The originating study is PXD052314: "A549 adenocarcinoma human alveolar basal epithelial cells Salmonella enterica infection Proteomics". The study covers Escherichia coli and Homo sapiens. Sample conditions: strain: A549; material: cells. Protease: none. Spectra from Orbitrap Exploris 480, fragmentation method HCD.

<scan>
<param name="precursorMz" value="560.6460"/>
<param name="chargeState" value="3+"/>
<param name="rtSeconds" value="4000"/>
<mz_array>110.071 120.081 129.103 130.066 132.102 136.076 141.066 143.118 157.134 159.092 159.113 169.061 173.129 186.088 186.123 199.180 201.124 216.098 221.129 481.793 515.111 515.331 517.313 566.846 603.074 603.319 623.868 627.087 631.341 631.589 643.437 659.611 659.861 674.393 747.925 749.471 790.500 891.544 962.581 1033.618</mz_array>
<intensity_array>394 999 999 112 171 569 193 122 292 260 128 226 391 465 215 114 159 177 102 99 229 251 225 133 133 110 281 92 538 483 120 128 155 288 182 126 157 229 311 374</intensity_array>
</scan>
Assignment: ANFTNVAATFKGIVRA (confidence 0.99)
PTMs: none
Chemical formula: C76H122N22O21
Explained intensity: 43%
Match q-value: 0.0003
From protein: ATP-citrate synthase (ACLY, P53396)
Protein positions: 345-360
Residues the ladder does not order: A1-N2, F10-K11, G12-A16
Peaks accounted for:
120.08 F immonium
169.06 b2-NH3
186.09 b2
186.12 internal KG
216.10 internal TN
481.79 y9++
515.33 y5
517.31 y10++
566.85 y11++
623.87 y12++
674.39 y13++
747.93 y14++
790.50 y7
891.54 y8
962.58 y9
1033.62 y10